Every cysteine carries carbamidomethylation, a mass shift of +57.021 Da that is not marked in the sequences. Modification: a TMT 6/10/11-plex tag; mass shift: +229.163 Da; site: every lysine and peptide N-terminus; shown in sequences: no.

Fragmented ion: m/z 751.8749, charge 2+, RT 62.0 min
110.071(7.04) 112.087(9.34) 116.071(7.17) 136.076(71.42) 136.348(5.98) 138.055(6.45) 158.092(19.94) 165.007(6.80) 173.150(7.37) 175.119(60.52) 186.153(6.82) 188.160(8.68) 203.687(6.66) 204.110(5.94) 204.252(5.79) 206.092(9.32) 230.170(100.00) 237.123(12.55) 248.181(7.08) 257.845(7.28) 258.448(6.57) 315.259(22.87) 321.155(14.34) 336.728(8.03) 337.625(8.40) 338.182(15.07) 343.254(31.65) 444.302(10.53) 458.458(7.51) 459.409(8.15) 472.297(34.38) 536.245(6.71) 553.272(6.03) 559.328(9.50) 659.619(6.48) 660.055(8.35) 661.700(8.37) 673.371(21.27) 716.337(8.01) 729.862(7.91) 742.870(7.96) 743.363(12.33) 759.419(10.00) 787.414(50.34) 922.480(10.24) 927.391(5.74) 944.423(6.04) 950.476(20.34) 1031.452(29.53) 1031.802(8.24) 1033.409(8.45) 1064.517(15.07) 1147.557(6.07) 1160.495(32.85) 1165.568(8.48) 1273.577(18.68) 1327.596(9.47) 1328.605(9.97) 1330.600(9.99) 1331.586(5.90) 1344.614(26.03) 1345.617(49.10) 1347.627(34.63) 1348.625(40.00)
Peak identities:
175.119 y1
338.182 y2
553.272 y4
716.337 y5
944.423 y7
1031.452 y8
1160.495 y9
343.254 b1
472.297 b2
559.328 b3
673.371 b4
787.414 b5
950.476 b6
1064.517 b7
1165.568 b8
158.092 y1-17
321.155 y2-17
536.245 y4-17
927.391 y7-17
1147.557 b8-18
315.259 a1
444.302 a2
759.419 a5
922.480 a6
742.870 parent-18^2
743.363 parent-17^2
112.087 imm R-17
136.076 imm Y
230.170 cleaved tag
Proposed peptide: LESNNYNTYR (confident, 99%)
Molecular formula: C62[13C]4H100N17[15N]O22
Monoisotopic mass: 1501.7364 Da
Explained intensity: 62%
Protein match: Fibroblast growth factor 2 (Fgf2, P15655)
Location: 106-115
Measured neutral mass: 1501.735 Da
Order not fixed by the main ion series: none

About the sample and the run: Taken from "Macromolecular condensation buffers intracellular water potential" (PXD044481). The sample material stems from Mus musculus. The sample: material: primary lung fibroblasts; tmt channels: control, hypoosmotic, hyperosmotic, low temperature, high temperature (duplicates) mixed in one run. Enzyme used for proteolysis: trypsin. Tandem mass spectra were obtained on Q Exactive by means of HCD fragmentation.